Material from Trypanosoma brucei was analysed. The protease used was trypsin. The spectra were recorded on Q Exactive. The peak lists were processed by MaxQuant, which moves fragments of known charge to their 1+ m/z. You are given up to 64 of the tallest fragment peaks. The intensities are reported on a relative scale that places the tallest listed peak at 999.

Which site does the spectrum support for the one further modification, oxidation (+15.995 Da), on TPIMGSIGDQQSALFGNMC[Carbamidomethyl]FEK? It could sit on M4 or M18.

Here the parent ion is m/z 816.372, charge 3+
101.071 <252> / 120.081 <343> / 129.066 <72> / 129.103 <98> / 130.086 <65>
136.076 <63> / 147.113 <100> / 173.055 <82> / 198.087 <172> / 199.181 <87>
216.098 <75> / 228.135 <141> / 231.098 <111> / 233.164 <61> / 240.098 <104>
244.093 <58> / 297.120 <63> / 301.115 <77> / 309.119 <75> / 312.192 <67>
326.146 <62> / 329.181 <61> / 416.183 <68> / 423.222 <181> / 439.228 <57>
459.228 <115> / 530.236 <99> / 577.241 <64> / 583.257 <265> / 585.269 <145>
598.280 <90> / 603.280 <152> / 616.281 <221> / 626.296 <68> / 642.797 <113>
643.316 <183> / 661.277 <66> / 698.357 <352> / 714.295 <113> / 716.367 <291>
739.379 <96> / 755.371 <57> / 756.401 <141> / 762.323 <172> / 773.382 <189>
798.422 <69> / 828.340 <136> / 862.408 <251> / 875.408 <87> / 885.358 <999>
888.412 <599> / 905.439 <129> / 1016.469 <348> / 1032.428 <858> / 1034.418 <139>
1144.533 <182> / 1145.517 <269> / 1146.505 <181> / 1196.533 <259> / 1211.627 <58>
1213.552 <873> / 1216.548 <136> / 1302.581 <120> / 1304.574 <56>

Agreement with y7 at 885.358, b9 at 888.412 and y8 at 1032.428 is found for M4 but not for M18. The site is M4, that is, TPIM[Oxidation]GSIGDQQSALFGNMC[Carbamidomethyl]FEK.

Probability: 95%
Not ruled out: PTIM[Oxidation]GSIGDQQSALFGNMC[Carbamidomethyl]FEK (5%)
Labelled peaks, assuming the first:
* 101.071 = Q immonium
* 120.081 = F immonium
* 129.103 = y1-H2O
* 130.086 = y1-NH3
* 147.113 = y1
* 173.055 = int. GD
* 198.087 = int. QS-H2O
* 216.098 = int. QS
* 244.093 = int. DQ
* 301.115 = int. GDQ
* 312.192 = b3
* 423.222 = y3
* 459.228 = b4
* 583.257 = y4
* 585.269 = b6-H2O
* 603.280 = b6
* 698.357 = b7-H2O
* 714.295 = y5
* 716.367 = b7
* 755.371 = b8-H2O
* 773.382 = b8
* 828.340 = y6
* 885.358 = y7
* 888.412 = b9
* 1016.469 = b10
* 1032.428 = y8
* 1144.533 = b11
* 1145.517 = y9
* 1213.552 = b12-H2O
* 1216.548 = y10
* 1302.581 = b13